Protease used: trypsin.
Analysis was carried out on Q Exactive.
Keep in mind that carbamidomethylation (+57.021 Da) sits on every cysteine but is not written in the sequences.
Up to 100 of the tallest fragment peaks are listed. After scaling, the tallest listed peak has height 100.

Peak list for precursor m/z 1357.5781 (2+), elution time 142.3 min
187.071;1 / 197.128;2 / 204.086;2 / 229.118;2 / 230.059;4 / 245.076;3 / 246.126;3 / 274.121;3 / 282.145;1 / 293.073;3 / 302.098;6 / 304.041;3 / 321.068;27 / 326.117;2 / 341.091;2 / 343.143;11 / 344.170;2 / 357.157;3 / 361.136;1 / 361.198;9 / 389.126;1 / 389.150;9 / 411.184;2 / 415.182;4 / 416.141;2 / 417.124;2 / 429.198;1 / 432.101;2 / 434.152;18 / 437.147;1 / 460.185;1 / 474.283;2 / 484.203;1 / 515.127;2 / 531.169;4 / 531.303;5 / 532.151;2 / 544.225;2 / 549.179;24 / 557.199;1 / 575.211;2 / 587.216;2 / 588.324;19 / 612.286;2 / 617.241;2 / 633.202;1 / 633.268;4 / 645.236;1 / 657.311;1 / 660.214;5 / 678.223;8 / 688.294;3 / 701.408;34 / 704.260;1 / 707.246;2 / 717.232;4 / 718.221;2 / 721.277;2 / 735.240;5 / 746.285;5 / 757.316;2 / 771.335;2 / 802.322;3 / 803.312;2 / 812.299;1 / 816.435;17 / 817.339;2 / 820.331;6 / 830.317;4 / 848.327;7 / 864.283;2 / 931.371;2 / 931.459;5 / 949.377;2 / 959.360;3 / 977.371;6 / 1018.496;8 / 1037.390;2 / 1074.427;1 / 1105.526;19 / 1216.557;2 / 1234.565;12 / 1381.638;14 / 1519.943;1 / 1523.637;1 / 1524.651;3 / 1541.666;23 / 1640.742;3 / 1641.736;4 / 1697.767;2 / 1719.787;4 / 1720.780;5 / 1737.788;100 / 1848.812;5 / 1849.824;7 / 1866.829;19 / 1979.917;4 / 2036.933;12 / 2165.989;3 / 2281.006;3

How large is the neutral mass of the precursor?
Subtract 1.00728 from the m/z and multiply the result by 2: 2713.142 Da.

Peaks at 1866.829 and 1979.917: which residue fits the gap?
The match is leucine or isoleucine (L/I): gap 113.088, residue mass 113.084.

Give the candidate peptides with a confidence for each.
* CCLDEGLEPVCFESSDDIGGLWR	0.99

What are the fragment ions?
187.071 internal EG; 197.128 internal PV; 229.118 internal LD; 245.076 internal DE; 246.126 internal CL-CO; 274.121 internal CL; 293.073 a2; 302.098 internal DEG; 321.068 b2; 344.170 y2-NH3; 357.157 internal PVC; 361.198 y2; 389.150 internal CLD; 415.182 internal LDEG; 416.141 b3-H2O; 429.198 internal EGLE; 434.152 b3; 437.147 internal CFE; 474.283 y3; 531.169 b4-H2O; 531.303 y4; 549.179 b4; 588.324 y5; 633.268 internal PVCFE; 660.214 b5-H2O; 678.223 b5; 701.408 y6; 707.246 a6; 717.232 b6-H2O; 735.240 b6; 771.335 y13^2+; 816.435 y7; 820.331 a7; 830.317 b7-H2O; 848.327 b7; 931.459 y8; 949.377 a8; 959.360 b8-H2O; 977.371 b8; 1018.496 y9; 1074.427 b9; 1105.526 y10; 1216.557 y11-H2O; 1234.565 y11; 1381.638 y12; 1524.651 y13-NH3; 1541.666 y13; 1640.742 y14; 1641.736 y14 iso1; 1719.787 y15-H2O; 1720.780 y15-H2O iso1; 1737.788 y15; 1848.812 y16-H2O; 1849.824 y16-H2O iso1; 1866.829 y16; 1979.917 y17; 2036.933 y18; 2165.989 y19; 2281.006 y20